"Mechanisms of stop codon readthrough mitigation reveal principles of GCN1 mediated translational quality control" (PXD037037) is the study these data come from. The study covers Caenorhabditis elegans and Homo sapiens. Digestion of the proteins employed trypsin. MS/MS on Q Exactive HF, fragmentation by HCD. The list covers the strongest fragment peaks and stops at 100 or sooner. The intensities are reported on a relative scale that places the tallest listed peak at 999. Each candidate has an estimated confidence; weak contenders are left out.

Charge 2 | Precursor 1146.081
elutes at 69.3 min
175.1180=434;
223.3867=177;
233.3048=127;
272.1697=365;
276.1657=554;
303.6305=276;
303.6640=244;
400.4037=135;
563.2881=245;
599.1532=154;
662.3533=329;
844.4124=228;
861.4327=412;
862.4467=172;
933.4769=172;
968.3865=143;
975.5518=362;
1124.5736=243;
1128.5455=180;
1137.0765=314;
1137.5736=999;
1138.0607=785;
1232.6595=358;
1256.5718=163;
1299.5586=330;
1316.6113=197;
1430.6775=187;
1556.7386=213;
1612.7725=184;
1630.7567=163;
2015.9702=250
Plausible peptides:
1) GPTLGHVSLLPENDRWNETR (confidence 0.90)
Mods: none; Calculated monoisotopic mass: 2290.1454 Da; Share of listed intensity explained: 55%; Bonds covered: 7 of 19; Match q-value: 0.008; Observed mass: 2290.147 Da
Marked peaks: [(175.1180, "y1"), (276.1657, "y2"), (563.2881, "b6"), (662.3533, "b7"), (844.4124, "y6-NH3"), (861.4327, "y6"), (933.4769, "y15++"), (975.5518, "b10"), (1137.0765, "p-H2O++"), (1137.5736, "p-NH3++"), (1299.5586, "y10-NH3"), (1316.6113, "y10"), (1612.7725, "y13-NH3"), (2015.9702, "b18")]